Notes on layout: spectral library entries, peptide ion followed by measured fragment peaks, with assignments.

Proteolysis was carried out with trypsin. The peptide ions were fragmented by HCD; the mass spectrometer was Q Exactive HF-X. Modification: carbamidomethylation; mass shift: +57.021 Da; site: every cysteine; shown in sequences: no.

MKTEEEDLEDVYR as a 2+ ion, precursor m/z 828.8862
```
1) 129.104   999
2) 1397.625   574 = y11
3) 260.146   419 = b2
4) 763.365   225 = y12(2+)
5) 1167.533   203 = y9
6) 1296.577   203 = y10
7) 1038.488   194 = y8
8) 437.256   169 = y3
9) 819.880   168 = prec-H2O(2+)
10) 794.415   162 = y6
11) 909.443   142 = y7
12) 361.194   115 = b3
13) 175.121   98 = y1
14) 552.283   87 = y4
15) 681.328   83 = y5
16) 1379.615   83 = y11-H2O
17) 104.055   68 = imm(M)
18) 215.124   64
19) 338.187   53 = y2
20) 490.240   52 = b4
21) 387.194   50
22) 863.351   46 = b7
23) 231.100   43 = internal-TE
24) 243.118   43 = b2-NH3
25) 472.229   38 = b4-H2O
26) 300.939   38
27) 619.284   37 = b5
28) 811.367   36
29) 1278.556   36 = y10-H2O
30) 360.145   35 = internal-TEE
31) 748.325   33 = b6
32) 1220.520   32 = b10
33) 343.186   31 = b3-H2O
34) 754.851   30 = y12-NH3(2+)
35) 299.157   28
36) 258.148   27
37) 155.287   27
38) 754.364   26 = y12-H2O(2+)
39) 976.440   22 = b8
40) 1149.526   21 = y9-H2O
41) 516.237   21
42) 147.114   21
43) 601.272   20 = b5-H2O
44) 1105.486   20 = b9
45) 240.138   19
46) 321.160   19 = y2-NH3
47) 203.106   19 = internal-TE-CO
48) 768.357   19
49) 317.169   18
50) 167.121   18
51) 1075.567   18
52) 784.405   18
53) 369.184   17
54) 251.154   16
55) 136.078   16 = imm(Y)
56) 621.342   16
57) 416.201   16
58) 212.143   15
59) 1176.599   15
60) 810.871   15
61) 730.317   15 = b6-H2O
62) 498.228   15
63) 199.183   14
64) 1020.486   14 = y8-H2O
```
ID confidence: high

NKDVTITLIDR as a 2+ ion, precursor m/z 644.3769
```
1) 1045.604   999 = y9
2) 129.104   793
3) 831.505   739 = y7
4) 244.096   578
5) 930.575   567 = y8
6) 226.122   548 = b2-NH3
7) 175.121   518 = y1
8) 648.319   456
9) 209.095   433
10) 358.177   418 = b3
11) 216.101   370
12) 744.394   367
13) 243.148   334 = b2
14) 327.134   330
15) 961.498   315
16) 617.372   307 = y5
17) 226.086   279
18) 592.346   276
19) 1145.622   252
20) 730.458   237 = y6
21) 173.131   206 = internal-VT-CO
22) 635.865   205 = prec-NH3(2+)
23) 457.245   190 = b4
24) 1074.582   183
25) 890.457   178
26) 184.110   167
27) 199.074   161
28) 587.354   158 = y10(2+)
29) 102.057   150
30) 345.145   149
31) 198.126   146
32) 658.368   144
33) 341.150   134 = b3-NH3
34) 340.165   122 = b3-H2O
35) 715.883   118
36) 622.848   117
37) 573.815   111
38) 573.315   107
39) 794.430   104
40) 844.454   100
41) 254.117   97
42) 225.139   96 = b2-H2O
43) 323.140   96
44) 793.930   95
45) 426.202   91
46) 290.150   89 = y2
47) 1244.684   88
48) 516.321   88 = y4
49) 627.358   86
50) 343.163   80
51) 776.417   79
52) 181.063   75
53) 201.126   73 = internal-VT
54) 315.169   73
55) 227.069   72
56) 414.199   70
57) 171.079   70
58) 297.159   70
59) 185.058   68
60) 371.197   66
61) 403.236   66 = y3
62) 199.183   63
63) 157.063   58
64) 440.218   56 = b4-NH3
```
ID confidence: high

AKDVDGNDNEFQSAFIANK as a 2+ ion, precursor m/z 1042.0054
```
1) 332.197   999 = y3
2) 129.104   751 = y1-H2O
3) 261.159   593 = y2
4) 529.269   538 = b5
5) 445.283   455 = y4
6) 592.353   346 = y5
7) 315.171   321 = b3
8) 750.425   296 = y7
9) 1033.492   289 = prec-NH3(2+)
10) 200.142   249 = b2
11) 1554.744   245 = y14
12) 414.241   194 = b4
13) 1025.556   183 = y9
14) 147.115   171 = y1
15) 371.197   168
16) 815.364   167 = b8
17) 297.160   147 = b3-H2O
18) 663.393   147 = y6
19) 244.132   138 = y2-NH3
20) 1268.643   135 = y11
21) 878.486   133 = y8
22) 1669.769   121 = y15
23) 120.083   118 = imm(F)
24) 226.122   117
25) 1638.726   104 = b15
26) 1058.452   97 = b10
27) 1032.991   89 = prec-H2O(2+)
28) 1333.584   89 = b12
29) 1751.814   85 = b16
30) 1491.659   84 = b14
31) 115.830   81
32) 1383.671   80 = y12
33) 386.246   78 = a4
34) 130.088   74 = y1-NH3
35) 1154.601   72 = y10
36) 1205.523   71 = b11
37) 700.337   71 = b7
38) 737.324   68 = b14-H2O(2+)
39) 272.129   62 = internal-VDG
40) 115.775   54
41) 243.148   54 = y2-H2O
42) 746.331   53 = b14(2+)
43) 929.406   52 = b9
44) 861.463   51 = y8-NH3
45) 1006.988   50
46) 486.227   50
47) 811.357   47 = b15-NH3(2+)
48) 1024.488   46
49) 819.864   43 = b15(2+)
50) 1823.833   42
51) 728.815   42
52) 1420.616   41 = b13
53) 586.290   40 = b6
54) 1498.719   40 = y13 13C
55) 1753.776   39
56) 1884.868   39
57) 1474.636   38 = b14-NH3
58) 1497.707   38 = y13
59) 306.149   38 = internal-SAF
60) 215.106   36 = internal-DV
61) 115.886   36
62) 397.214   34 = b4-NH3
63) 183.115   34 = b2-NH3
64) 458.234   34 = internal-KDVD
```
ID confidence: high

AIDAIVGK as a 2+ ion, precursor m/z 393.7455
```
1) 145.099   999
2) 157.136   684 = a2
3) 201.126   680
4) 129.104   573 = y1-H2O
5) 613.343   482
6) 557.348   397
7) 147.115   375 = y1
8) 602.358   343 = y6
9) 545.320   326
10) 173.094   313
11) 136.078   282
12) 368.165   280
13) 450.277   223
14) 300.159   221 = b3
15) 120.083   215
16) 246.185   202
17) 658.411   195
18) 185.167   195
19) 574.290   191
20) 303.207   174 = y3
21) 130.088   173 = y1-NH3
22) 199.183   170
23) 204.137   166 = y2
24) 559.313   153
25) 101.073   148
26) 287.649   146
27) 385.263   142
28) 684.379   139
29) 229.121   137
30) 185.131   122 = b2
31) 175.122   108
32) 674.381   103
33) 244.169   101 = y5(2+)
34) 672.402   98
35) 486.311   90
36) 487.328   88 = y5
37) 183.115   88
38) 477.236   86
39) 197.167   72
40) 539.340   65
41) 221.095   64
42) 213.162   59
43) 439.248   54
44) 260.200   53
45) 227.179   51
46) 219.153   51
47) 183.151   45
48) 331.201   44
49) 359.242   43
50) 416.292   43 = y4
51) 323.143   42
52) 228.174   42
53) 205.100   42
54) 368.233   40
55) 556.279   40
56) 141.104   37
57) 280.140   37
58) 155.083   36
59) 300.953   36
60) 362.208   36
61) 242.190   35
62) 156.104   34
63) 467.235   34
64) 207.116   34
```
ID confidence: high